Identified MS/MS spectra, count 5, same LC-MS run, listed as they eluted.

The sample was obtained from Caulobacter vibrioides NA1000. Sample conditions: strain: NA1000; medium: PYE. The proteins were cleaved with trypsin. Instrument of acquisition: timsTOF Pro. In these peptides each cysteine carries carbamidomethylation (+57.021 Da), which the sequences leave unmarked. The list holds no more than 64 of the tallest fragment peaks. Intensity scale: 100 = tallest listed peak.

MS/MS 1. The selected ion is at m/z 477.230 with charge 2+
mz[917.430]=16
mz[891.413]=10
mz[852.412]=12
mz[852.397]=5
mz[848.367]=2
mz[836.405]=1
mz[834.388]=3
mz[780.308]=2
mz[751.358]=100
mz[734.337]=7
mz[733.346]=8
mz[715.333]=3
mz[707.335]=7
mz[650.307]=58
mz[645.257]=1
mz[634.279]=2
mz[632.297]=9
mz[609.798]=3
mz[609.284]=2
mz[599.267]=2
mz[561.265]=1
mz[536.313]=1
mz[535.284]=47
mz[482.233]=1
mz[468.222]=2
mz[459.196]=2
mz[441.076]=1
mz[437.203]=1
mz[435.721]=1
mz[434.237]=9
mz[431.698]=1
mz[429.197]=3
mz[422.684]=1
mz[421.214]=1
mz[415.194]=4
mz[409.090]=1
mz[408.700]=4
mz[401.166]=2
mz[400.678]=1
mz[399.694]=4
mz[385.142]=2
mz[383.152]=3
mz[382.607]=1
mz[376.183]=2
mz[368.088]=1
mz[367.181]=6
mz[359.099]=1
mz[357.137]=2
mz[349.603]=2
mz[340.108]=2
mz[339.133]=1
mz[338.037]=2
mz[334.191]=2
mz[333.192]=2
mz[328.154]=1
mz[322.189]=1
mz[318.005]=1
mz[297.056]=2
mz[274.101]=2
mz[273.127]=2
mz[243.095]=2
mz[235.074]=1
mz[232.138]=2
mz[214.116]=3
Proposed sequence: TTTDTTTGR (firm, 99%)
Chemical formula: C36H64N12O18 | Matched intensity: 68% | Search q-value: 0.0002 | Organism: Caulobacter vibrioides | Observed mass: 952.445 Da | Residues the ladder does not order: G8-R9
Peak labels:
mz[917.430]=16 "n/a"
mz[891.413]=10 "n/a"
mz[852.412]=12 "y8"
mz[852.397]=5 "n/a"
mz[848.367]=2 "n/a"
mz[836.405]=1 "n/a"
mz[834.388]=3 "y8-H2O"
mz[780.308]=2 "n/a"
mz[751.358]=100 "y7"
mz[734.337]=7 "y7-NH3"
mz[733.346]=8 "y7-H2O"
mz[715.333]=3 "n/a"
mz[707.335]=7 "n/a"
mz[650.307]=58 "y6"
mz[645.257]=1 "n/a"
mz[634.279]=2 "n/a"
mz[632.297]=9 "y6-H2O"
mz[609.798]=3 "n/a"
mz[609.284]=2 "n/a"
mz[599.267]=2 "n/a"
mz[561.265]=1 "n/a"
mz[536.313]=1 "n/a"
mz[535.284]=47 "y5"
mz[482.233]=1 "n/a"
mz[468.222]=2 "precursor-H2O++"
mz[459.196]=2 "n/a"
mz[441.076]=1 "n/a"
mz[437.203]=1 "n/a"
mz[435.721]=1 "n/a"
mz[434.237]=9 "y4"
mz[431.698]=1 "n/a"
mz[429.197]=3 "n/a"
mz[422.684]=1 "n/a"
mz[421.214]=1 "n/a"
mz[415.194]=4 "n/a"
mz[409.090]=1 "n/a"
mz[408.700]=4 "n/a"
mz[401.166]=2 "b4-H2O"
mz[400.678]=1 "n/a"
mz[399.694]=4 "n/a"
mz[385.142]=2 "n/a"
mz[383.152]=3 "n/a"
mz[382.607]=1 "n/a"
mz[376.183]=2 "y7++"
mz[368.088]=1 "n/a"
mz[367.181]=6 "y7-H2O++"
mz[359.099]=1 "n/a"
mz[357.137]=2 "n/a"
mz[349.603]=2 "n/a"
mz[340.108]=2 "n/a"
mz[339.133]=1 "n/a"
mz[338.037]=2 "n/a"
mz[334.191]=2 "n/a"
mz[333.192]=2 "y3"
mz[328.154]=1 "n/a"
mz[322.189]=1 "n/a"
mz[318.005]=1 "n/a"
mz[297.056]=2 "n/a"
mz[274.101]=2 "n/a"
mz[273.127]=2 "n/a"
mz[243.095]=2 "n/a"
mz[235.074]=1 "n/a"
mz[232.138]=2 "y2"
mz[214.116]=3 "n/a"

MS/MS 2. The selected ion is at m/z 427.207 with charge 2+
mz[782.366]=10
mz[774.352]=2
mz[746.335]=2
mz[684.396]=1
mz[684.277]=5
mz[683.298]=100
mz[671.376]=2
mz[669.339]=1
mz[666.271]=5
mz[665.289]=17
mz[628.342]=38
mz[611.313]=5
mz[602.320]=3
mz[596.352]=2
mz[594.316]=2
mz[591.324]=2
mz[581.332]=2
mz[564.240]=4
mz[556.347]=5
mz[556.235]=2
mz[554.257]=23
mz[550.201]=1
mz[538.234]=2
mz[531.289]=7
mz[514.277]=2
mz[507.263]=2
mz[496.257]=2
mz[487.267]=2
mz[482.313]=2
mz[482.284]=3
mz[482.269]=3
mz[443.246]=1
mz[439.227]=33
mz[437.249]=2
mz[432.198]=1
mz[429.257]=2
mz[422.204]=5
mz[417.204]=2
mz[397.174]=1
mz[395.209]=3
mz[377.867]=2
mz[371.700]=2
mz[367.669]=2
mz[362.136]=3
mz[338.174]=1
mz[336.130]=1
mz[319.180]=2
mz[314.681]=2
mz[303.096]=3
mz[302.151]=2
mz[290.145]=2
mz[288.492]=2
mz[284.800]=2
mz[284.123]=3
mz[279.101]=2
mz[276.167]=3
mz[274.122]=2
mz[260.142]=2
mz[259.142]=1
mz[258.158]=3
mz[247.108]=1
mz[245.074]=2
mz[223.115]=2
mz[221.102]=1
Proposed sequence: AVEDYTR (firm, 99%)
Chemical formula: C36H56N10O14 | Matched intensity: 57% | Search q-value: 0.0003 | Organism: Caulobacter vibrioides | Observed mass: 852.399 Da | Residues the ladder does not order: T6-R7
Peak labels:
mz[782.366]=10 "y6"
mz[774.352]=2 "n/a"
mz[746.335]=2 "n/a"
mz[684.396]=1 "n/a"
mz[684.277]=5 "n/a"
mz[683.298]=100 "y5"
mz[671.376]=2 "n/a"
mz[669.339]=1 "n/a"
mz[666.271]=5 "y5-NH3"
mz[665.289]=17 "y5-H2O"
mz[628.342]=38 "n/a"
mz[611.313]=5 "n/a"
mz[602.320]=3 "n/a"
mz[596.352]=2 "n/a"
mz[594.316]=2 "n/a"
mz[591.324]=2 "n/a"
mz[581.332]=2 "n/a"
mz[564.240]=4 "n/a"
mz[556.347]=5 "n/a"
mz[556.235]=2 "n/a"
mz[554.257]=23 "y4"
mz[550.201]=1 "n/a"
mz[538.234]=2 "n/a"
mz[531.289]=7 "n/a"
mz[514.277]=2 "n/a"
mz[507.263]=2 "n/a"
mz[496.257]=2 "n/a"
mz[487.267]=2 "n/a"
mz[482.313]=2 "n/a"
mz[482.284]=3 "n/a"
mz[482.269]=3 "n/a"
mz[443.246]=1 "n/a"
mz[439.227]=33 "y3"
mz[437.249]=2 "n/a"
mz[432.198]=1 "n/a"
mz[429.257]=2 "n/a"
mz[422.204]=5 "y3-NH3"
mz[417.204]=2 "n/a"
mz[397.174]=1 "b4-H2O"
mz[395.209]=3 "n/a"
mz[377.867]=2 "n/a"
mz[371.700]=2 "n/a"
mz[367.669]=2 "n/a"
mz[362.136]=3 "n/a"
mz[338.174]=1 "n/a"
mz[336.130]=1 "n/a"
mz[319.180]=2 "n/a"
mz[314.681]=2 "n/a"
mz[303.096]=3 "n/a"
mz[302.151]=2 "n/a"
mz[290.145]=2 "n/a"
mz[288.492]=2 "n/a"
mz[284.800]=2 "n/a"
mz[284.123]=3 "n/a"
mz[279.101]=2 "n/a"
mz[276.167]=3 "y2"
mz[274.122]=2 "n/a"
mz[260.142]=2 "n/a"
mz[259.142]=1 "y2-NH3"
mz[258.158]=3 "y2-H2O"
mz[247.108]=1 "n/a"
mz[245.074]=2 "n/a"
mz[223.115]=2 "n/a"
mz[221.102]=1 "n/a"

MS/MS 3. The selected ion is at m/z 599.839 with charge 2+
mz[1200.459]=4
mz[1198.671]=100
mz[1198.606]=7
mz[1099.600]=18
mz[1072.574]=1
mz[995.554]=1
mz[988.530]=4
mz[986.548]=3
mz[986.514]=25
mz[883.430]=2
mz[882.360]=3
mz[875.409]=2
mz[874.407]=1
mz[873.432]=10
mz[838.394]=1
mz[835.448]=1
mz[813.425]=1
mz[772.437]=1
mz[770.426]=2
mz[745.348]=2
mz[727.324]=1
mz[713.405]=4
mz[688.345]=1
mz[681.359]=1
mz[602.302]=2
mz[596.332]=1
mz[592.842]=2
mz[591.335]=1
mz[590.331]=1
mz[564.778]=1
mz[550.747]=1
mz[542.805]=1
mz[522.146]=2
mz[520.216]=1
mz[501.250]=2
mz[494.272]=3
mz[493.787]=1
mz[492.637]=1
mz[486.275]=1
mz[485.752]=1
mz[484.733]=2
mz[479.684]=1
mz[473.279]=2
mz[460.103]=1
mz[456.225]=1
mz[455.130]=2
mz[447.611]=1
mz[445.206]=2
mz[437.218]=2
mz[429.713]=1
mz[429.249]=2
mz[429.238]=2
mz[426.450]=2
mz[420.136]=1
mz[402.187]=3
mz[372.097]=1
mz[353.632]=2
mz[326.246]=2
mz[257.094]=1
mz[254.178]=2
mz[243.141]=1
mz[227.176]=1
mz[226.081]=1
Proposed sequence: VLICQRPQGK (firm, 99%)
Chemical formula: C51H91N17O14S | Matched intensity: 67% | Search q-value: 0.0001 | Organism: Caulobacter vibrioides | Observed mass: 1197.663 Da | Residues the ladder does not order: Q5-R6, P7-Q8, G9-K10
Peak labels:
mz[1200.459]=4 "n/a"
mz[1198.671]=100 "precursor"
mz[1198.606]=7 "n/a"
mz[1099.600]=18 "y9"
mz[1072.574]=1 "n/a"
mz[995.554]=1 "b8"
mz[988.530]=4 "n/a"
mz[986.548]=3 "n/a"
mz[986.514]=25 "y8"
mz[883.430]=2 "n/a"
mz[882.360]=3 "n/a"
mz[875.409]=2 "n/a"
mz[874.407]=1 "n/a"
mz[873.432]=10 "y7"
mz[838.394]=1 "n/a"
mz[835.448]=1 "n/a"
mz[813.425]=1 "n/a"
mz[772.437]=1 "n/a"
mz[770.426]=2 "b6"
mz[745.348]=2 "n/a"
mz[727.324]=1 "n/a"
mz[713.405]=4 "y6"
mz[688.345]=1 "n/a"
mz[681.359]=1 "n/a"
mz[602.302]=2 "n/a"
mz[596.332]=1 "b5-H2O"
mz[592.842]=2 "n/a"
mz[591.335]=1 "precursor-NH3++"
mz[590.331]=1 "n/a"
mz[564.778]=1 "n/a"
mz[550.747]=1 "n/a"
mz[542.805]=1 "n/a"
mz[522.146]=2 "n/a"
mz[520.216]=1 "n/a"
mz[501.250]=2 "n/a"
mz[494.272]=3 "n/a"
mz[493.787]=1 "n/a"
mz[492.637]=1 "n/a"
mz[486.275]=1 "b4"
mz[485.752]=1 "n/a"
mz[484.733]=2 "n/a"
mz[479.684]=1 "n/a"
mz[473.279]=2 "n/a"
mz[460.103]=1 "n/a"
mz[456.225]=1 "n/a"
mz[455.130]=2 "n/a"
mz[447.611]=1 "n/a"
mz[445.206]=2 "n/a"
mz[437.218]=2 "y7++"
mz[429.713]=1 "n/a"
mz[429.249]=2 "y4"
mz[429.238]=2 "n/a"
mz[426.450]=2 "n/a"
mz[420.136]=1 "n/a"
mz[402.187]=3 "n/a"
mz[372.097]=1 "n/a"
mz[353.632]=2 "n/a"
mz[326.246]=2 "b3"
mz[257.094]=1 "n/a"
mz[254.178]=2 "n/a"
mz[243.141]=1 "n/a"
mz[227.176]=1 "n/a"
mz[226.081]=1 "n/a"

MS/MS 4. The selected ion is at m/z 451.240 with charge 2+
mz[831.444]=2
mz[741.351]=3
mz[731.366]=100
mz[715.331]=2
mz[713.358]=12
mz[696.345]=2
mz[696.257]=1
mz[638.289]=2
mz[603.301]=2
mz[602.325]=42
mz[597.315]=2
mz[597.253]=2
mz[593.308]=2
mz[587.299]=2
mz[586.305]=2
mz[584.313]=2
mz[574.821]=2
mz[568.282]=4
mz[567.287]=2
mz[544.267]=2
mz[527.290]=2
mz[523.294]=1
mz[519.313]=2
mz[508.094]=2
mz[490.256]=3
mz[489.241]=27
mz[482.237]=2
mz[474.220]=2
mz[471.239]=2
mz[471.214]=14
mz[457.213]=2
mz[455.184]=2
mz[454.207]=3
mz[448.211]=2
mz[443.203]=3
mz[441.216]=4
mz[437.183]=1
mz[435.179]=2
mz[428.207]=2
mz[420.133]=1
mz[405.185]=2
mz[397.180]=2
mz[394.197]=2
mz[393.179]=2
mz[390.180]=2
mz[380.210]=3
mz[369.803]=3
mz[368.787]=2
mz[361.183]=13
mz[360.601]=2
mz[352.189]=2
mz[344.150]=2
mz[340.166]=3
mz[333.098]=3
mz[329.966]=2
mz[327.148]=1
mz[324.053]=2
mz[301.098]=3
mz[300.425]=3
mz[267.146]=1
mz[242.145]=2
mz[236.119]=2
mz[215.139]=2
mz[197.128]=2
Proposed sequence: AVELQGER (firm, 99%)
Chemical formula: C37H64N12O14 | Matched intensity: 61% | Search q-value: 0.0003 | Organism: Caulobacter vibrioides | Observed mass: 900.465 Da | Residues the ladder does not order: A1-V2, G6-R8
Peak labels:
mz[831.444]=2 "n/a"
mz[741.351]=3 "n/a"
mz[731.366]=100 "y6"
mz[715.331]=2 "n/a"
mz[713.358]=12 "y6-H2O"
mz[696.345]=2 "n/a"
mz[696.257]=1 "n/a"
mz[638.289]=2 "n/a"
mz[603.301]=2 "n/a"
mz[602.325]=42 "y5"
mz[597.315]=2 "n/a"
mz[597.253]=2 "n/a"
mz[593.308]=2 "n/a"
mz[587.299]=2 "n/a"
mz[586.305]=2 "n/a"
mz[584.313]=2 "y5-H2O"
mz[574.821]=2 "n/a"
mz[568.282]=4 "n/a"
mz[567.287]=2 "n/a"
mz[544.267]=2 "n/a"
mz[527.290]=2 "n/a"
mz[523.294]=1 "b5-H2O"
mz[519.313]=2 "n/a"
mz[508.094]=2 "n/a"
mz[490.256]=3 "n/a"
mz[489.241]=27 "y4"
mz[482.237]=2 "n/a"
mz[474.220]=2 "n/a"
mz[471.239]=2 "y4-H2O"
mz[471.214]=14 "n/a"
mz[457.213]=2 "n/a"
mz[455.184]=2 "n/a"
mz[454.207]=3 "n/a"
mz[448.211]=2 "n/a"
mz[443.203]=3 "n/a"
mz[441.216]=4 "n/a"
mz[437.183]=1 "n/a"
mz[435.179]=2 "n/a"
mz[428.207]=2 "n/a"
mz[420.133]=1 "n/a"
mz[405.185]=2 "n/a"
mz[397.180]=2 "n/a"
mz[394.197]=2 "n/a"
mz[393.179]=2 "n/a"
mz[390.180]=2 "n/a"
mz[380.210]=3 "n/a"
mz[369.803]=3 "n/a"
mz[368.787]=2 "n/a"
mz[361.183]=13 "y3"
mz[360.601]=2 "n/a"
mz[352.189]=2 "n/a"
mz[344.150]=2 "n/a"
mz[340.166]=3 "n/a"
mz[333.098]=3 "n/a"
mz[329.966]=2 "n/a"
mz[327.148]=1 "n/a"
mz[324.053]=2 "n/a"
mz[301.098]=3 "n/a"
mz[300.425]=3 "n/a"
mz[267.146]=1 "n/a"
mz[242.145]=2 "n/a"
mz[236.119]=2 "y4-H2O++"
mz[215.139]=2 "n/a"
mz[197.128]=2 "n/a"

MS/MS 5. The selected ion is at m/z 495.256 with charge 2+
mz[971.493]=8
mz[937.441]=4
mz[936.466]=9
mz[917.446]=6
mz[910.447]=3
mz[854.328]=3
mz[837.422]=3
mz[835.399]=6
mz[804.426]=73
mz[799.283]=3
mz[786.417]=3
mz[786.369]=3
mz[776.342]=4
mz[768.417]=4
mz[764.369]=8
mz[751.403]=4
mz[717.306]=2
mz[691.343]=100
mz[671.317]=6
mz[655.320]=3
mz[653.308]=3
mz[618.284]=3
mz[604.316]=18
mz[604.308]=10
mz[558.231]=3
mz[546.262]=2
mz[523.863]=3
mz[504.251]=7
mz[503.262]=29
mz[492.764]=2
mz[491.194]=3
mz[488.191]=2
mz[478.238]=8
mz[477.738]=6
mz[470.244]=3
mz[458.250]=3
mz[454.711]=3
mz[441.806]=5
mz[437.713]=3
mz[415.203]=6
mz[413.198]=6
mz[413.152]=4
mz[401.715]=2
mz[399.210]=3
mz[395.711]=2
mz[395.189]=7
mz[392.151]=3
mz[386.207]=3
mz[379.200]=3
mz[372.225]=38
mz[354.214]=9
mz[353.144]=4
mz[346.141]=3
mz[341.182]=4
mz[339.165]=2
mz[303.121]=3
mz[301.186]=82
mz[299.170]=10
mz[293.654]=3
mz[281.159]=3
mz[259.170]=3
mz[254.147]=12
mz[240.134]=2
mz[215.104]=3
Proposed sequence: GQLSTMAPGK (firm, 99%)
Chemical formula: C41H72N12O14S | Matched intensity: 65% | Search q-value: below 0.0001 | Organism: Caulobacter vibrioides | Observed mass: 988.497 Da | Residues the ladder does not order: G1-Q2, G9-K10
Peak labels:
mz[971.493]=8 "n/a"
mz[937.441]=4 "n/a"
mz[936.466]=9 "n/a"
mz[917.446]=6 "n/a"
mz[910.447]=3 "n/a"
mz[854.328]=3 "n/a"
mz[837.422]=3 "n/a"
mz[835.399]=6 "n/a"
mz[804.426]=73 "y8"
mz[799.283]=3 "n/a"
mz[786.417]=3 "y8-H2O"
mz[786.369]=3 "b8"
mz[776.342]=4 "n/a"
mz[768.417]=4 "n/a"
mz[764.369]=8 "n/a"
mz[751.403]=4 "n/a"
mz[717.306]=2 "n/a"
mz[691.343]=100 "y7"
mz[671.317]=6 "b7-H2O"
mz[655.320]=3 "n/a"
mz[653.308]=3 "n/a"
mz[618.284]=3 "b6"
mz[604.316]=18 "y6"
mz[604.308]=10 "n/a"
mz[558.231]=3 "n/a"
mz[546.262]=2 "n/a"
mz[523.863]=3 "n/a"
mz[504.251]=7 "n/a"
mz[503.262]=29 "y5"
mz[492.764]=2 "n/a"
mz[491.194]=3 "n/a"
mz[488.191]=2 "n/a"
mz[478.238]=8 "n/a"
mz[477.738]=6 "n/a"
mz[470.244]=3 "n/a"
mz[458.250]=3 "n/a"
mz[454.711]=3 "n/a"
mz[441.806]=5 "n/a"
mz[437.713]=3 "n/a"
mz[415.203]=6 "n/a"
mz[413.198]=6 "n/a"
mz[413.152]=4 "n/a"
mz[401.715]=2 "n/a"
mz[399.210]=3 "n/a"
mz[395.711]=2 "n/a"
mz[395.189]=7 "n/a"
mz[392.151]=3 "n/a"
mz[386.207]=3 "b4"
mz[379.200]=3 "n/a"
mz[372.225]=38 "y4"
mz[354.214]=9 "y4-H2O"
mz[353.144]=4 "n/a"
mz[346.141]=3 "n/a"
mz[341.182]=4 "n/a"
mz[339.165]=2 "n/a"
mz[303.121]=3 "n/a"
mz[301.186]=82 "y3"
mz[299.170]=10 "b3"
mz[293.654]=3 "y6-H2O++"
mz[281.159]=3 "b3-H2O"
mz[259.170]=3 "n/a"
mz[254.147]=12 "n/a"
mz[240.134]=2 "n/a"
mz[215.104]=3 "n/a"